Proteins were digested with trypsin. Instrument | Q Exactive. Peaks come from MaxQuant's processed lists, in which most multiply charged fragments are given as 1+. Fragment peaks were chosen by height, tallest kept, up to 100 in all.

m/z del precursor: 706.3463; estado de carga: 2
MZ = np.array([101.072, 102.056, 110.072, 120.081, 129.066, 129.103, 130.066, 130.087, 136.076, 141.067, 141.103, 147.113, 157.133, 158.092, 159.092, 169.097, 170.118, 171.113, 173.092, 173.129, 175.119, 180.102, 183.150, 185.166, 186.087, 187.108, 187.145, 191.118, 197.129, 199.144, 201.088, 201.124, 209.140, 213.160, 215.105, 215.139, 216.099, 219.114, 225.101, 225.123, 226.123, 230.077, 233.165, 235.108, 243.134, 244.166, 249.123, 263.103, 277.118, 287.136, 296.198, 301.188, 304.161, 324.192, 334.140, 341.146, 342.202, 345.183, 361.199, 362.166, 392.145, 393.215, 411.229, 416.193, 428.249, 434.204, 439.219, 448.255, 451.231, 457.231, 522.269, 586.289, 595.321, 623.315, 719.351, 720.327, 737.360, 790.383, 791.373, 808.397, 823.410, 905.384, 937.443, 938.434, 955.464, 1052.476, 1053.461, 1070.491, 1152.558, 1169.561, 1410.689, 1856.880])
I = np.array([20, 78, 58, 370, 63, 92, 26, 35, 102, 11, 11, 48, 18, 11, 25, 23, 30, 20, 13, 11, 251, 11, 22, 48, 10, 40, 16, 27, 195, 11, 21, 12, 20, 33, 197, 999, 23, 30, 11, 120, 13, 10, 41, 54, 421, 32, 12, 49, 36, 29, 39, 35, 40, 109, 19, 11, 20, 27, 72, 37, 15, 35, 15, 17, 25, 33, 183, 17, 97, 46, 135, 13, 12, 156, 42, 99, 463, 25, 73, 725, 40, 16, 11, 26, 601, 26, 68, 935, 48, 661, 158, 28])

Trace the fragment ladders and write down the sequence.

Precursor m/z 706.3463 at 2+ works out to 1410.678 Da neutral mass.

y series (read from the C-terminus; start 19.018, water plus a proton):
y1 175.119: +156.101 = R
y2 304.161: +129.042 = E
y3 451.231: +147.070 = F
y4 522.269: +71.038 = A
y5 623.315: +101.046 = T
y6 737.360: +114.045 = N
y7 808.397: +71.037 = A
y8 955.464: +147.067 = F
y9 1070.491: +115.027 = D
y10 1169.561: +99.070 = V
Remainder from the last y ion to MH+: 242.12 = maybe E + L/I, or K + N; order not shown

From the N-terminus, the b series, with one proton (1.007) as its origin:
b2 243.134: +242.127 = maybe E + L/I, or K + N; order not shown
b3 342.202: +99.068 = V
b4 457.231: +115.029 = D

These singly charged ions give only part of the sequence: [242.127 Da]VDFANTAFER.

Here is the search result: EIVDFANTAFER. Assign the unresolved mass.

- EI: calculated 242.127, observed 242.127
Calculated mass 1410.678 Da; observed 1410.678 Da.

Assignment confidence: 0.99
Labelled peaks:
102.056 → a_1
120.081 → immonium F
158.092 → y_1-NH3
173.092 → int. TA
175.119 → y_1
185.166 → int. IV-CO
186.087 → int. AN
187.108 → int. VD-CO
191.118 → int. FA-CO
213.160 → int. IV
215.105 → int. VD
215.139 → a_2
216.099 → int. NT
219.114 → int. FA
225.123 → b_2-H2O
235.108 → int. DF-CO
243.134 → b_2
249.123 → int. FE-CO
263.103 → int. DF
277.118 → int. FE
287.136 → y_2-NH3
304.161 → y_2
324.192 → b_3-H2O
334.140 → int. DFA
342.202 → b_3
434.204 → y_3-NH3
439.219 → b_4-H2O
451.231 → y_3
457.231 → b_4
522.269 → y_4
586.289 → b_5-H2O
623.315 → y_5
719.351 → y_6-H2O
720.327 → y_6-NH3
737.360 → y_6
790.383 → y_7-H2O
791.373 → y_7-NH3
808.397 → y_7
938.434 → y_8-NH3
955.464 → y_8
1052.476 → y_9-H2O
1053.461 → y_9-NH3
1070.491 → y_9
1169.561 → y_10